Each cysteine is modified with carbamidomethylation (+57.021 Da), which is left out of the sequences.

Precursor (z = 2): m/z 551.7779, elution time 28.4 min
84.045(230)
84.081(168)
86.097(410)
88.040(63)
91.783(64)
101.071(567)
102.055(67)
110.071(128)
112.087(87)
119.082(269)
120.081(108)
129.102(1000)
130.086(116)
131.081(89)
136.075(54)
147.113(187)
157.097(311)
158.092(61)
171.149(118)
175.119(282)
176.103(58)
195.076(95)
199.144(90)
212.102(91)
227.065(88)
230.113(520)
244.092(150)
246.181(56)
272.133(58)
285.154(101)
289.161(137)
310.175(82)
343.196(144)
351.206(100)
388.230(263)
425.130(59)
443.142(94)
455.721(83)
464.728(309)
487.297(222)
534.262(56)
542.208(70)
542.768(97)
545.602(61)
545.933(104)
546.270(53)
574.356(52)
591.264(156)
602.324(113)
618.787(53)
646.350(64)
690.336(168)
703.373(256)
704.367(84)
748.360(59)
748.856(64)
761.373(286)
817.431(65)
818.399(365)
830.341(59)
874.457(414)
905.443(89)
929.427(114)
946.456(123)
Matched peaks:
175.119 → y1
289.161 → y2
388.230 → y3
487.297 → y4
602.324 → y5
703.373 → y6
818.399 → y7
946.456 → y8
157.097 → b2
285.154 → b3
158.092 → y1-NH3
272.133 → y2-NH3
929.427 → y8-NH3
464.728 → y8-H2O++
129.102 → a2
542.768 → parent-H2O++
84.045 → imm Q-NH3
88.040 → imm D
101.071 → imm Q
112.087 → imm R-NH3
Shortlist:
* GVQDTDVVNR [99%]
Molecular formula: C44H75N15O18; Theoretical neutral mass: 1101.5415 Da; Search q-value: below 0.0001; Protein: Hexokinase HKDC1 (Hkdc1, Q91W97); Observed mass: 1101.541 Da
Probably mixed in: TQLAVCQQR/2 at m/z 552.28, with b2 230.113, b3 343.196, y4 591.264, y5 690.336, y6 761.373, y7 874.457

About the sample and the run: Biological source: Mus musculus. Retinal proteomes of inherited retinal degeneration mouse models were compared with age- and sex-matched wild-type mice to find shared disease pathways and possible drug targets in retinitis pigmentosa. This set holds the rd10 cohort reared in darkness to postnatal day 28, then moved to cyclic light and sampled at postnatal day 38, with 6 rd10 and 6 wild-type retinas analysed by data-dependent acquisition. Enzyme used for proteolysis: trypsin. MS/MS on Q Exactive, fragmentation by HCD.